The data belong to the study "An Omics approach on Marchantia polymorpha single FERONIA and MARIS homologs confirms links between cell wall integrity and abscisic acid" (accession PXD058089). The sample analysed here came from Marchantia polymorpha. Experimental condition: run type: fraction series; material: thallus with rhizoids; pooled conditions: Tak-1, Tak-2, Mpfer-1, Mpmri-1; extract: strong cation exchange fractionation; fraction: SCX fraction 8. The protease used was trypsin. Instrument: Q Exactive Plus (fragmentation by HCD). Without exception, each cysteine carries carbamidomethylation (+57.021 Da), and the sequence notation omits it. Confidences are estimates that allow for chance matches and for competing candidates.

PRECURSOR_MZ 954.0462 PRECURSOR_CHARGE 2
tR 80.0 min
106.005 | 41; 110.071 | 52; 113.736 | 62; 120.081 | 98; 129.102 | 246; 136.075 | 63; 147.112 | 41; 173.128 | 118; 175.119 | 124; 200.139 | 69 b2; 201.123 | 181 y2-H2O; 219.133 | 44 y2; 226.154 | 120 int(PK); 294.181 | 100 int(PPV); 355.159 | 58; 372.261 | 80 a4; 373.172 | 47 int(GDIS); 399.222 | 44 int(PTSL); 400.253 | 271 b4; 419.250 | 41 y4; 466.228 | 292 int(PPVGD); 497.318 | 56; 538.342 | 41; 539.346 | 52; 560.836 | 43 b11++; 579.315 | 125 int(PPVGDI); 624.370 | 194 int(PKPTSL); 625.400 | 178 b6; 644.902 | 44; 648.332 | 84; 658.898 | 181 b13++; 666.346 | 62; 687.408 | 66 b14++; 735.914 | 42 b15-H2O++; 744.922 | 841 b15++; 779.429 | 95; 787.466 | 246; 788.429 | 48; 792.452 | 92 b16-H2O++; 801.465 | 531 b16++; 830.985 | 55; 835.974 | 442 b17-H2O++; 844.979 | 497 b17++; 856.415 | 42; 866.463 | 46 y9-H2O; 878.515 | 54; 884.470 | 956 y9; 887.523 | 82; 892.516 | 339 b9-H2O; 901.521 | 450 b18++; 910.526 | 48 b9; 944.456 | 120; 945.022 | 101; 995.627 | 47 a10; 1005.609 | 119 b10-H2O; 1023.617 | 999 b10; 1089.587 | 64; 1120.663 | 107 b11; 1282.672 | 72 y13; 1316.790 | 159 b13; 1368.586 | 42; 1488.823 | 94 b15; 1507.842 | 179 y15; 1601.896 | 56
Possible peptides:
* KASLPKPTSLPPVGDISLS (confident)
Formula: C86H147N21O27 | Explained intensity: 78% | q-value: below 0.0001 | Source protein: serine--tRNA ligase (AXG93_1842s1150, A0A176WFL7) | Taxon: Marchantia polymorpha | Measured neutral mass: 1906.078 Da | Order not fixed by the main ion series: K1-A2, S3-L4, P5-K6, P7-S9, P12-V13